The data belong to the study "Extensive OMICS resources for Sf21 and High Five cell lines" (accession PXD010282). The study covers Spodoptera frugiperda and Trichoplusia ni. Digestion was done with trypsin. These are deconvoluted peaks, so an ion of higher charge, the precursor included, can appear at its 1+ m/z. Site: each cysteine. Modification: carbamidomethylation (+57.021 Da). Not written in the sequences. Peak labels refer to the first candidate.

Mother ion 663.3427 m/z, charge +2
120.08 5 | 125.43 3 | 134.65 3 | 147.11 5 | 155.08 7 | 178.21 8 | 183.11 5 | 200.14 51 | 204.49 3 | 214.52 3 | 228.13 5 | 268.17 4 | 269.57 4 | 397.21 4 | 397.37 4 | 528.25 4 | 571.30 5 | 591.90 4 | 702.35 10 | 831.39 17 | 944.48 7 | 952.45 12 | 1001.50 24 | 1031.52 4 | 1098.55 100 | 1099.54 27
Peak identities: 147.11 is y(1)+; 571.30 is y(5)+; 702.35 is y(6)+; 831.39 is y(7)+; 944.48 is y(8)+; 1001.50 is y(9)+; 1098.55 is y(10)+; 228.13 is b(2)+; 200.14 is a(2)+; 155.08 is int(PG); 268.17 is int(IPG); 528.25 is int(PGIEM)
Call: NIPGIEMLN(-17.03)VDK [0.70]; alternatively other [0.30]
Neutral mass: 1324.671 Da